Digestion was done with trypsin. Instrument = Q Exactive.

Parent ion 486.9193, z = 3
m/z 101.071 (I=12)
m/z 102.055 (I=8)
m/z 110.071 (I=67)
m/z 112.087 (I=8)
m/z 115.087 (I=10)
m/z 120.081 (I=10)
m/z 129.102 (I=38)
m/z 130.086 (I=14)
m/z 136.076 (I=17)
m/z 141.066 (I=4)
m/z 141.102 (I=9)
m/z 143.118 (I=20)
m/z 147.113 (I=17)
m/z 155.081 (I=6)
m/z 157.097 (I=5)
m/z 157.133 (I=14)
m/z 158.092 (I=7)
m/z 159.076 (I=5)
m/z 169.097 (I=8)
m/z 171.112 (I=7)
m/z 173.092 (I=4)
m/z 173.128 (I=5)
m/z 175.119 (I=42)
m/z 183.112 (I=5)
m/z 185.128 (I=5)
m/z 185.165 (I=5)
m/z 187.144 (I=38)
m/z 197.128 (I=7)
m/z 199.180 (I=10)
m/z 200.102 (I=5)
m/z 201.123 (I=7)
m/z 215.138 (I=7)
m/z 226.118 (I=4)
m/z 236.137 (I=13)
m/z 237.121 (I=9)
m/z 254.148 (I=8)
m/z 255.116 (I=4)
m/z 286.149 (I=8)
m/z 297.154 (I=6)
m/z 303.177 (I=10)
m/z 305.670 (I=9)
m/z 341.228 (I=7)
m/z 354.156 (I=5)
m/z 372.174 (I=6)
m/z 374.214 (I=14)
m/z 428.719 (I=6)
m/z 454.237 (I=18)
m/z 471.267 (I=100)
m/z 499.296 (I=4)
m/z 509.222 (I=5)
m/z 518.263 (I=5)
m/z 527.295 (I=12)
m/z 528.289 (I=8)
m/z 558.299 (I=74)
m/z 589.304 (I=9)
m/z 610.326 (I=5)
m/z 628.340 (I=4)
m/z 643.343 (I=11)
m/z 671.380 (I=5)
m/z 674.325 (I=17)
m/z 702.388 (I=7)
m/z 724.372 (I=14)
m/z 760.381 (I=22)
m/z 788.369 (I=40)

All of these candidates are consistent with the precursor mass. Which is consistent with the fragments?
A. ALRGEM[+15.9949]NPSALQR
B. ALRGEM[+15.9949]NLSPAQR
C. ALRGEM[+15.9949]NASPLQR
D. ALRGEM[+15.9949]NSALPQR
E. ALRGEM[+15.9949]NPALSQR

Selected: B, ALRGEM[+15.9949]NLSPAQR.

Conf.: confident
Fragment matches:
imm(Q): 101.071
imm(E): 102.055
imm(R-NH3): 112.087
int PA-CO: 141.102
a2: 157.133
y1-NH3: 158.092
int PA: 169.097
int LS-CO: 173.128
y1: 175.119
int LS-H2O: 183.112
b2: 185.128
int AQ: 200.102
int LS: 201.123
y4++: 236.137
y2-NH3: 286.149
int PAQ: 297.154
y2: 303.177
b3: 341.228
y3: 374.214
y4-NH3: 454.237
y4: 471.267
a5: 499.296
b5: 527.295
y5: 558.299
b6-CH4SO: 610.326
y6: 671.380
b6: 674.325
b7-CH4SO: 724.372
a7: 760.381
b7: 788.369